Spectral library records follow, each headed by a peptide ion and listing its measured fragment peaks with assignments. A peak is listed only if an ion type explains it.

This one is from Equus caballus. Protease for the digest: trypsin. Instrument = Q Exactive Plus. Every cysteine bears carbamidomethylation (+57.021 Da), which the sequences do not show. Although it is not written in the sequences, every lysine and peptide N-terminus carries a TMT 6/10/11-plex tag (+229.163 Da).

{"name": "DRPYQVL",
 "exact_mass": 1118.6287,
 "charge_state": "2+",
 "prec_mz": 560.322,
 "MZ": [101.071,112.087,132.102,136.076,230.170,345.197,372.696,381.210,389.181,445.239,484.271,494.774,501.293,551.809,581.321,598.341,744.384,761.411,775.443,872.445,889.465],
 "h": [443,102,413,271,918,350,179,238,220,949,999,269,160,193,145,113,562,154,261,388,184],
 "ann": ["imm. Q","imm. R-NH3","y1","imm. Y","whole tag","b1","b4-NH3^2+","b4^2+","int. PYQ","b5^2+","b2-NH3","b6^2+","b2","precursor-NH3^2+","b3-NH3","b3","b4-NH3","b4","y6","b5-NH3","b5"]}
Match confidence: high

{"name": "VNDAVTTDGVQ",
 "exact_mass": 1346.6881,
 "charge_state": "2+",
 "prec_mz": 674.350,
 "MZ": [101.071,147.076,185.092,201.123,203.103,217.082,230.170,246.145,256.092,274.103,301.245,329.238,558.307,629.345,700.421,728.413,801.462,811.444,829.460,1045.536,1102.556,1173.626,1201.617],
 "h": [82,872,95,35,49,59,999,52,37,116,184,303,500,597,106,488,36,61,138,168,280,63,49],
 "ann": ["imm. Q","y1","int. TT-H2O","int. VT","int. TT","int. TD","whole tag","y2","int. TDG-H2O","int. TDG","a1","b1","b3","b4","a5","b5","a6","b6-H2O","b6","b8","b9","a10","b10"]}
Match confidence: very high

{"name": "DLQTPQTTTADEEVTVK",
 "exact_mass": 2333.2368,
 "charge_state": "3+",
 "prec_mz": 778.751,
 "MZ": [101.071,102.056,187.072,201.124,226.118,230.170,245.076,259.094,270.109,288.120,309.157,327.168,345.200,376.275,458.282,475.345,576.391,586.340,659.394,669.381,675.457,687.386,804.505,912.499,933.551,1013.547,1048.565,1114.593,1220.658,1401.704],
 "h": [122,62,71,65,281,934,126,78,77,62,96,77,110,999,130,328,696,450,87,115,258,787,122,228,68,92,101,61,62,65],
 "ann": ["imm. Q","imm. E","int. AD","int. VT","int. PQ","whole tag","int. DE","int. EE","int. TAD-H2O","int. TAD","int. QTP-H2O","int. QTP","b1","y1","b2","y2","y3","b3","a4","b4-H2O","y4","b4","y5","b6","y6","b7","y7","b8","y9","b11"]}
Match confidence: very high

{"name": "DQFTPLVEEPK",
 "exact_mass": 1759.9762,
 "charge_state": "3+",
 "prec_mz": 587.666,
 "MZ": [101.071,102.055,120.081,183.149,201.123,211.144,229.118,230.170,231.096,237.167,241.081,259.091,310.212,345.196,376.275,445.258,473.257,473.330,584.360,592.329,602.373,620.324,693.373,703.360,713.401,721.371,731.412,830.486,903.512,931.506],
 "h": [37,165,330,214,87,190,102,544,43,178,56,56,49,94,431,51,247,999,91,107,81,247,71,241,47,419,166,78,85,254],
 "ann": ["imm. Q","imm. E","imm. F","int. PL-CO","int. VE-CO","int. PL","int. VE","whole tag","int. EE-CO","y2^2+","int. EE-H2O","int. EE","int. PLV","b1","y1","a2","b2","y2","y3-H2O","a3","y3","b3","a4","b4-H2O","y4-H2O","b4","y4","y5","a6","b6"]}
Match confidence: very high

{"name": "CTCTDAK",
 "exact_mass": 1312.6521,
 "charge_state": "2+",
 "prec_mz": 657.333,
 "MZ": [230.170,362.203,376.275,390.198,447.313,491.247,648.337,648.821,663.380,867.362,924.458],
 "h": [999,110,179,145,246,49,53,45,65,184,59],
 "ann": ["whole tag","a1","y1","b1","y2","b2","precursor-H2O^2+","precursor-NH3^2+","y4","b5","y6"]}
Match confidence: very high

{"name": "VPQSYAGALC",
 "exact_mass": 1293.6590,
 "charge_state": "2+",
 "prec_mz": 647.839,
 "MZ": [101.071,133.043,136.076,179.048,200.104,226.119,230.170,292.132,301.243,329.238,554.351,623.371,641.381,776.448,804.446,875.481,932.503,975.549,1003.541],
 "h": [78,257,915,999,48,169,980,319,187,459,133,166,290,53,121,74,204,78,247],
 "ann": ["imm. Q","imm. C(cam)","imm. Y","y1","int. AGA","int. PQ","whole tag","y2","a1","b1","b3","b4-H2O","b4","a5","b5","b6","b7","a8","b8"]}
Match confidence: very high